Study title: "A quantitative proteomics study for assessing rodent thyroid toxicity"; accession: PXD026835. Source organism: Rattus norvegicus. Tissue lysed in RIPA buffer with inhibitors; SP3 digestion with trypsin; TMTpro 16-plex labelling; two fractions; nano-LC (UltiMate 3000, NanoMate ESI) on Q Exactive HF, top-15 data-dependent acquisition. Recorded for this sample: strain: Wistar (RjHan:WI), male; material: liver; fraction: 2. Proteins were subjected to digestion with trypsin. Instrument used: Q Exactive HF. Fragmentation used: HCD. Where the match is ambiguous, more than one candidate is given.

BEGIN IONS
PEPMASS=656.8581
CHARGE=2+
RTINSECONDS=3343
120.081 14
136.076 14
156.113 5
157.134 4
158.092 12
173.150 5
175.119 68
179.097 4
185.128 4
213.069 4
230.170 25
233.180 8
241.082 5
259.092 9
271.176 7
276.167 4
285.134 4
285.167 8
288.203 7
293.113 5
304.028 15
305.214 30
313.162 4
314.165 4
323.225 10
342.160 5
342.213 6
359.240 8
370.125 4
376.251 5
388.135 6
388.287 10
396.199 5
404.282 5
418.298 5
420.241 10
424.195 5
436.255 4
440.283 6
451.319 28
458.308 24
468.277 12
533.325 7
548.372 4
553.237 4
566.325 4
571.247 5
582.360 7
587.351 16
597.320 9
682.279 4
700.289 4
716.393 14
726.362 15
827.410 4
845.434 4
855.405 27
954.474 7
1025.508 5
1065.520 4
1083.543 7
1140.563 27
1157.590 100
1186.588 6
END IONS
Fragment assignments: 175.12 = y1, 288.20 = y2, 359.24 = y3, 458.31 = y4, 587.35 = y5, 716.39 = y6, 845.43 = y7, 468.28 = b1, 597.32 = b2, 726.36 = b3, 855.41 = b4, 954.47 = b5, 1025.51 = b6, 158.09 = y1-NH3, 271.18 = y2-NH3, 342.21 = y3-NH3, 440.28 = a1, 827.41 = a4, 370.13 = internal EEE-H2O, 388.14 = internal EEE, 136.08 = Imm-Y, 305.21 = whole tag
First choice: (+304.21)-YEEEVALR (prob. 99%)
Monoisotopic mass: 1311.6995 Da
Intensity explained: 43%
Backbone bonds with an ion: 7 of 7
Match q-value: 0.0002